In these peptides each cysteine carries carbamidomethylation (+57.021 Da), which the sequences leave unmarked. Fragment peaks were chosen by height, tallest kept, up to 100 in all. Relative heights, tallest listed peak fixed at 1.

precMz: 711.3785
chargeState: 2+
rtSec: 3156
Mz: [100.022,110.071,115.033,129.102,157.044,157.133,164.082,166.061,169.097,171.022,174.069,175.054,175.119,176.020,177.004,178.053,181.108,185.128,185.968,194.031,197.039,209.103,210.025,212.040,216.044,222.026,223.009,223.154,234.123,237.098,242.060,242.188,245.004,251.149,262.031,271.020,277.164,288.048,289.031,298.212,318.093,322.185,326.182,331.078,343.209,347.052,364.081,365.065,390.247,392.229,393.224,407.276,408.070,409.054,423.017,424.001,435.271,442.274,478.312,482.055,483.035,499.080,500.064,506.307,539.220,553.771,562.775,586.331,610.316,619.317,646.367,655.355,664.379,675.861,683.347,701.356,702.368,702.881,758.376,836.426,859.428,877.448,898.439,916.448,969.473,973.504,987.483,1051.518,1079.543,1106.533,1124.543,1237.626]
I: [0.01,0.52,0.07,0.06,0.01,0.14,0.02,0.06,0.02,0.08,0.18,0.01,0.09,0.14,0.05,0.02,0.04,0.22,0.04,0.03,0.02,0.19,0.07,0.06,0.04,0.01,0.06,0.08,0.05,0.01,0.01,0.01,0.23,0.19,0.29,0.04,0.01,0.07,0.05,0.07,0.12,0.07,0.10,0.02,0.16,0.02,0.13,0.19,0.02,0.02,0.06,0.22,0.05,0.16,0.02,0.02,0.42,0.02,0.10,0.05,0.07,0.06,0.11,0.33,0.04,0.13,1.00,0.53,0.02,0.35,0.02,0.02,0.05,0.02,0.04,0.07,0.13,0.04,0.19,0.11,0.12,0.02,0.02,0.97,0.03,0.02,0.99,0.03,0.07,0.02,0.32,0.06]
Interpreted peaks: 562.775 = y12^2, 987.483 = y11, 916.448 = y10, 586.331 = y6, 110.071 = H immonium, 435.271 = b4, 619.317 = y13^2, 506.307 = b5, 1124.543 = y12, 407.276 = a4, 185.128 = b2, 758.376 = y8, 209.103 = internal HA, 251.149 = internal IH, 343.209 = y3, 157.133 = a2, 702.368 = parent-H2O^2, 553.771 = y12-H2O^2, 859.428 = y9, 836.426 = b9, 478.312 = a5, 326.182 = y3-NH3, 175.119 = y1, 223.154 = internal IH-CO, 322.185 = internal IHA, 1079.543 = b12, 298.212 = b3, 701.356 = y7, 1237.626 = y13, 664.379 = b7, 181.108 = internal HA-CO, 683.347 = y7-H2O, 969.473 = y11-H2O, 610.316 = y13-H2O^2, 675.861 = y14^2, 646.367 = b7-H2O, 898.439 = y10-H2O, 442.274 = y4, 1106.533 = y12-H2O, 169.097 = internal PA
Sequence: AIIHAGTGN[+0.9840]GSVPAR
Assignment confidence: very high
Chemical formula: C60H100N20O20 | Calculated monoisotopic mass: 1420.7423 Da | Share of listed intensity explained: 73% | Bond coverage: 12 of 14 | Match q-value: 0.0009 | Organism: Pseudomonas aeruginosa

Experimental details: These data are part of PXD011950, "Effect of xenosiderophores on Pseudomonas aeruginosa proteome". The sample derives from Pseudomonas aeruginosa PAO1. Conditions of this sample: strain: PAO1; material: cell lysate; medium: iron-starvation medium. Enzymatic digestion was performed using trypsin. For these measurements the instrument was Q Exactive.